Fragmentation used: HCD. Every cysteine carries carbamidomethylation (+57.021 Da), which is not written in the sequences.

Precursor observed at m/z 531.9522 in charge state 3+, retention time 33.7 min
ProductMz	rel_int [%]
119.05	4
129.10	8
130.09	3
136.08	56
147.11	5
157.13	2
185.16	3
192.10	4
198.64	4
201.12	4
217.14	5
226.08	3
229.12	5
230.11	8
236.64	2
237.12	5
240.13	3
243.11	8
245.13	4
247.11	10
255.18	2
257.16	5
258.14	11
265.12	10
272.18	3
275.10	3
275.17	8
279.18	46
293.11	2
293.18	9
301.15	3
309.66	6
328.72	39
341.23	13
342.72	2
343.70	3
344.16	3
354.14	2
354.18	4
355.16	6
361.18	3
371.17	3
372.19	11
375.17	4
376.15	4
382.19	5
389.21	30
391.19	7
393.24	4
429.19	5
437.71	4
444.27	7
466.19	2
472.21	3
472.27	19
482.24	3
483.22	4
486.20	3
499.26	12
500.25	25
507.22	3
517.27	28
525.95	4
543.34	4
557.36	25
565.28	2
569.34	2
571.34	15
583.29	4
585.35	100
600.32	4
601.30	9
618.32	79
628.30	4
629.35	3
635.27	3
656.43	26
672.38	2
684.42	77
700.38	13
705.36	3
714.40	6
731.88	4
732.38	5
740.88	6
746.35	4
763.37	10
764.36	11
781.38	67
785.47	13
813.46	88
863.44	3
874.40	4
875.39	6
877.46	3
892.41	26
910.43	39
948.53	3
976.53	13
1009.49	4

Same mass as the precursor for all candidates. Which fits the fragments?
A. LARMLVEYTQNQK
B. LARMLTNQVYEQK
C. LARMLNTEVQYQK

A, namely LARMLVEYTQNQK.

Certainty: 99%
Fragment annotation: y(1)-H2O+ at 129.10; y(1)-NH3+ at 130.09; immonium Y at 136.08; y(1)+ at 147.11; a(2)+ at 157.13; int(VE-CO) at 201.12; int(ML-CO) at 217.14; int(VE) at 229.12; int(TQ) at 230.11; b(4)++ at 236.64; int(YT-CO) at 237.12; int(QN) at 243.11; int(ML) at 245.13; int(YT-H2O) at 247.11; y(2)-H2O+ at 257.16; y(2)-NH3+ at 258.14; int(YT) at 265.12; int(EY-H2O) at 275.10; y(2)+ at 275.17; int(EY) at 293.11; b(5)++ at 293.18; y(5)-NH3++ at 301.15; y(5)++ at 309.66; b(3)+ at 341.23; b(6)++ at 342.72; int(TQN) at 344.16; int(QNQ) at 371.17; y(3)-NH3+ at 372.19; y(6)-H2O++ at 382.19; y(3)+ at 389.21; y(6)++ at 391.19; a(4)+ at 444.27; int(TQNQ) at 472.21; b(4)+ at 472.27; y(4)-H2O+ at 499.26; y(4)-NH3+ at 500.25; int(YTQN) at 507.22; y(4)+ at 517.27; parent-H2O+++ at 525.95; a(5)+ at 557.36; b(5)+ at 585.35; y(5)+ at 618.32; a(6)+ at 656.43; b(6)+ at 684.42; y(11)++ at 705.36; y(12)-H2O++ at 731.88; y(12)-H2O++ 13C at 732.38; y(12)++ at 740.88; y(6)-H2O+ at 763.37; y(6)-NH3+ at 764.36; y(6)+ at 781.38; a(7)+ at 785.47; b(7)+ at 813.46; y(7)-H2O+ at 892.41; y(7)+ at 910.43; a(8)+ at 948.53; b(8)+ at 976.53; y(8)+ at 1009.49